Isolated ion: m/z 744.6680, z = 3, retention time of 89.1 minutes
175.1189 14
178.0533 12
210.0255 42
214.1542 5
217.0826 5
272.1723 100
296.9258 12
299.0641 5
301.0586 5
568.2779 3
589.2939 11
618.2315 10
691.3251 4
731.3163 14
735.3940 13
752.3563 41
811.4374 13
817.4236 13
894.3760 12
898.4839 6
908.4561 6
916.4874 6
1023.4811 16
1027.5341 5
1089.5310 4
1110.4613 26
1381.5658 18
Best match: ADRC[+57.0215]DIYTDVDGVYTTDPR (0.99)
Mods: carbamidomethylation on C4
Chemical formula: C93H142N26O36S
Calculated monoisotopic mass: 2230.9801 Da
Matched intensity: 65%
Bond coverage: 11 of 18
Assigned peaks: 175.1189 (y1), 272.1723 (y2), 589.2939 (y5), 752.3563 (y6), 908.4561 (y8), 1023.4811 (y9), 618.2315 (b5), 731.3163 (b6), 894.3760 (b7), 1110.4613 (b9), 1381.5658 (b12), 217.0826 (internal-TD)

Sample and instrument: Cleavage enzyme: trypsin. Spectra were acquired on Q Exactive.